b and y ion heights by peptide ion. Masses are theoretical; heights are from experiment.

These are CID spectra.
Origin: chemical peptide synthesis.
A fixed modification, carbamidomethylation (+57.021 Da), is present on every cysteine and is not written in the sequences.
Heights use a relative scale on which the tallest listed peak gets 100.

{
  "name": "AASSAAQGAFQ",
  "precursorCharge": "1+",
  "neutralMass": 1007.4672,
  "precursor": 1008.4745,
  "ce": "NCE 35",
  "peaks": [[294.145, 2, "y2"], [422.203, 2, "y4"], [459.220, 1, "b6"], [550.262, 27, "y5"], [587.278, 19, "b7"], [621.299, 26, "y6"], [644.300, 10, "b8"], [692.336, 8, "y7"], [715.337, 50, "b9"], [779.368, 6, "y8"], [862.405, 100, "b10"], [866.400, 17, "y9"], [937.437, 2, "y10"]]
}

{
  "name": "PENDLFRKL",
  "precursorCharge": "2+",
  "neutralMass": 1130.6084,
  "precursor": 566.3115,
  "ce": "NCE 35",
  "peaks": [[227.103, 12, "b2"], [260.197, 3, "y2"], [341.146, 7, "b3"], [396.242, 1, "y6++"], [416.298, 8, "y3"], [436.717, 7, "b7++"], [453.264, 32, "y7++"], [456.173, 25, "b4"], [500.764, 100, "b8++"], [517.785, 10, "y8++"], [676.450, 25, "y5"], [716.325, 2, "b6"], [791.477, 9, "y6"], [872.426, 9, "b7"], [905.520, 32, "y7"], [1000.521, 5, "b8"], [1034.563, 4, "y8"]]
}

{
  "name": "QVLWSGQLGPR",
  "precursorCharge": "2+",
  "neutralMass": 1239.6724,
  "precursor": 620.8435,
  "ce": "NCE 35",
  "peaks": [[228.134, 9, "b2"], [272.172, 15, "y2"], [329.193, 36, "y3"], [341.218, 17, "b3"], [442.277, 28, "y4"], [450.738, 15, "y8++"], [507.280, 15, "y9++"], [527.298, 11, "b4"], [556.814, 17, "y10++"], [570.336, 6, "y5"], [627.357, 40, "y6"], [714.389, 100, "y7"], [799.410, 4, "b7"], [900.469, 49, "y8"], [912.494, 9, "b8"], [969.515, 6, "b9"], [1013.553, 47, "y9"], [1066.568, 2, "b10"]]
}

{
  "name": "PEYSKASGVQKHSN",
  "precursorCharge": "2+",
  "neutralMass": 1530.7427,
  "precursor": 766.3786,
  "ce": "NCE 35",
  "peaks": [[227.103, 4, "b2"], [357.152, 15, "y3"], [390.166, 16, "b3"], [477.198, 7, "b4"], [485.247, 7, "y4"], [605.293, 17, "b5"], [613.305, 14, "y5"], [653.331, 45, "y12++"], [656.836, 12, "b12++"], [676.330, 10, "b6"], [700.352, 100, "b13++"], [712.374, 9, "y6"], [717.852, 5, "y13++"], [856.427, 14, "y8"], [919.452, 21, "b9"], [927.464, 31, "y9"], [1047.510, 15, "b10"], [1055.559, 6, "y10"], [1142.591, 10, "y11"], [1175.605, 44, "b11"], [1305.655, 5, "y12"]]
}